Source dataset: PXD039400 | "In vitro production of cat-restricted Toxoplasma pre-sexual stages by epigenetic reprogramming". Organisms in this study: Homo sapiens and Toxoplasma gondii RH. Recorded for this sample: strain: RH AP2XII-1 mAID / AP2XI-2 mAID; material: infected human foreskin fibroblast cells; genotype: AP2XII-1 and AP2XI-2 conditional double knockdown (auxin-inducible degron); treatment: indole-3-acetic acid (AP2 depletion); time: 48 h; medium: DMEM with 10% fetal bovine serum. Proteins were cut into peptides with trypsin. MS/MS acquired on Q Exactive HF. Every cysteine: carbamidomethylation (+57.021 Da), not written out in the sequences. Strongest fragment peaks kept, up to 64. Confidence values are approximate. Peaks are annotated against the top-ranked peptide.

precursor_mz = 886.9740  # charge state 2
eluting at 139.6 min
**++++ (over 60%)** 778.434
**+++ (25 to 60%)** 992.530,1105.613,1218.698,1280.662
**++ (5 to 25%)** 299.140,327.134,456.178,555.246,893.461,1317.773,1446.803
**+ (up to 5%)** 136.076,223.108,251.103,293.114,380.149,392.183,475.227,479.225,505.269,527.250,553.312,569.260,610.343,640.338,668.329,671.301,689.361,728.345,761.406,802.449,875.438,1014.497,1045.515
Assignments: 778.43 is y7, 1105.61 is y10, 1218.70 is y11, 992.53 is y9, 893.46 is y8, 456.18 is b3, 1317.77 is y12, 1446.80 is y13, 555.25 is b4, 299.14 is a2, 327.13 is b2, 761.41 is y7-NH3, 392.18 is internal YEV, 668.33 is b5, 527.25 is a4, 610.34 is y5, 640.34 is a5, 293.11 is internal YE, 505.27 is internal YEVI, 553.31 is y10++, 136.08 is imm(Y)
Peptide: YYEVILVDPAHNAIR
Confidence: 99%
Next best: -
Chemical formula: C82H125N21O23; Bond coverage: 8 of 14; Source protein: Ribosomal protein L15 (BN1205_069230, B9PN66); Residues: 130-144; Organism: Toxoplasma gondii; Measured neutral mass: 1771.933 Da